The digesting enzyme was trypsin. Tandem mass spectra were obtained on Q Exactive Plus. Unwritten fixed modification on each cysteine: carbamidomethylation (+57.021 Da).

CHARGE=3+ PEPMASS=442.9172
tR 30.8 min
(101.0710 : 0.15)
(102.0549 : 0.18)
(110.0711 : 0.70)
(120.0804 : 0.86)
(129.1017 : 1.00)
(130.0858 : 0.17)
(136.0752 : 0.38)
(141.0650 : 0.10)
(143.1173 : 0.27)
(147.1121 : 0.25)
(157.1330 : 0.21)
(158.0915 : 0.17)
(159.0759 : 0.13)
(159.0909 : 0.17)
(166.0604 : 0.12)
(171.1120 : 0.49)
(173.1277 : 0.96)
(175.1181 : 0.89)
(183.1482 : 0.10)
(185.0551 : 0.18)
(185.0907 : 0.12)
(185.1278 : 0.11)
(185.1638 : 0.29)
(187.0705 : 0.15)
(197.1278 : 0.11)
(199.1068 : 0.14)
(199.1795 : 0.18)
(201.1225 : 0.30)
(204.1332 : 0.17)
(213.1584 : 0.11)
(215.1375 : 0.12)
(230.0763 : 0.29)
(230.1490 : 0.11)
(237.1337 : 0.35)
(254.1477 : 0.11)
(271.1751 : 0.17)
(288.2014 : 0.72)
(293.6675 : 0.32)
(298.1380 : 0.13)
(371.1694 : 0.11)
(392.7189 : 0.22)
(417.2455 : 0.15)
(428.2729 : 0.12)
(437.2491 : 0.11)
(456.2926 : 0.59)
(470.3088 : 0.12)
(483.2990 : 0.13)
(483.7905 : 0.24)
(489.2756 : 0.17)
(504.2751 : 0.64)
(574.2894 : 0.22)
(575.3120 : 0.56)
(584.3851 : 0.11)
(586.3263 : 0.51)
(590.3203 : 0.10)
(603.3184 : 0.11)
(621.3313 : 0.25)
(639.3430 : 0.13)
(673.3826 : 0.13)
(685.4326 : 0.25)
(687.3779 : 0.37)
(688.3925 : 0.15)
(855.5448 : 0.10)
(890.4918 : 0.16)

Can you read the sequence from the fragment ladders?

The 3+ precursor at m/z 442.9172 corresponds to a neutral mass of 1325.730 Da.

y fragments, read from the C-terminus, starting with one water and one proton (19.018):
y1 175.1181: +156.1003 = R
y2 288.2014: +113.0833 = L/I
y3 417.2455: +129.0441 = E
y4 504.2751: +87.0296 = S
y5 575.3120: +71.0369 = A
y6 688.3925: +113.0805 = L/I
y8 890.4918: +202.0993 = possibly T + T
Delta mass, final y ion to intact peptide (MH+): 436.25 = residues not identified by this step

b-ion series, N-terminus onward, starting at 1.007 (a proton):
b2 201.1225: +200.1152 = a gap, perhaps L/I + S, or T + V
b4 437.2491: +236.1266 = a gap, perhaps H + V
b6 639.3430: +202.0939 = a gap, perhaps A + M, or T + T

Putting the steps together: (200.1152 Da)(236.1266 Da)(202.0939 Da)LASELR. This is not a full sequence. I and L are not distinguished.

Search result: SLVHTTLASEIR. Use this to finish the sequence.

- SL: calculated 200.116, observed 200.1152
- VH: calculated 236.127, observed 236.1266
- TT: calculated 202.095, observed 202.0939
Peptide mass: 1325.730 Da (calculated).

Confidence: 99%
Fragment ions: E immonium (102.0549), H immonium (110.0711), y1-NH3 (158.0915), a2 (173.1277), y1 (175.1181), b2 (201.1225), y2-NH3 (271.1751), y2 (288.2014), y3 (417.2455), b4 (437.2491), y4 (504.2751), y5 (575.3120), b6-H2O (621.3313), b6 (639.3430), y6 (688.3925), y8 (890.4918)